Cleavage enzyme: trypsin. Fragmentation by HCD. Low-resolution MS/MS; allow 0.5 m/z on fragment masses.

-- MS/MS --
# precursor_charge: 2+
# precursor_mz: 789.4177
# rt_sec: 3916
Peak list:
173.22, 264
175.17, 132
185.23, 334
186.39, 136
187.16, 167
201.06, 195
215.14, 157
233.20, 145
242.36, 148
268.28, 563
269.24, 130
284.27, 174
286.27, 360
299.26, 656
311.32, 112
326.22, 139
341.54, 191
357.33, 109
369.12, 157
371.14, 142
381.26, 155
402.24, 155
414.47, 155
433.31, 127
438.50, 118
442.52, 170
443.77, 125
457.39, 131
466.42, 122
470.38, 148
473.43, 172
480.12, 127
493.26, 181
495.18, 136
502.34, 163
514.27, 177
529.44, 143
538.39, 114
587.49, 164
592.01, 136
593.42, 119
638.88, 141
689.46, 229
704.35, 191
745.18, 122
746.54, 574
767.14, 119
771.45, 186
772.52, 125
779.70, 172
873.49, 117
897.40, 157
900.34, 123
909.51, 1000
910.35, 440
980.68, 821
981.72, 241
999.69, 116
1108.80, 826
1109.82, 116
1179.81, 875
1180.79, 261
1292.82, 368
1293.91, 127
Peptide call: ALTLAQAYGSEAVQR
Reliability: high
Formula: C68H112N20O23 | Precursor error: -0.0 ppm | Intensity explained: 53% | Backbone bonds with an ion: 11 of 14 | Protein match: Uncharacterized protein (DR_A0369, Q9RYE9) | Neutral mass: 1576.821 Da | Order not shown by the fragments: A1-L2, S10-E11, V13-Q14
Assigned peaks: 175.17 -> y1; 185.23 -> b2; 268.28 -> b3-18; 286.27 -> b3; 402.24 -> y3; 442.52 -> a5; 470.38 -> b5; 473.43 -> y4; 689.46 -> y6; 746.54 -> y7; 909.51 -> y8; 910.35 -> y8 iso1; 980.68 -> y9; 981.72 -> y9 iso1; 1108.80 -> y10; 1109.82 -> y10 iso1; 1179.81 -> y11; 1180.79 -> y11 iso1; 1292.82 -> y12; 1293.91 -> y12 iso1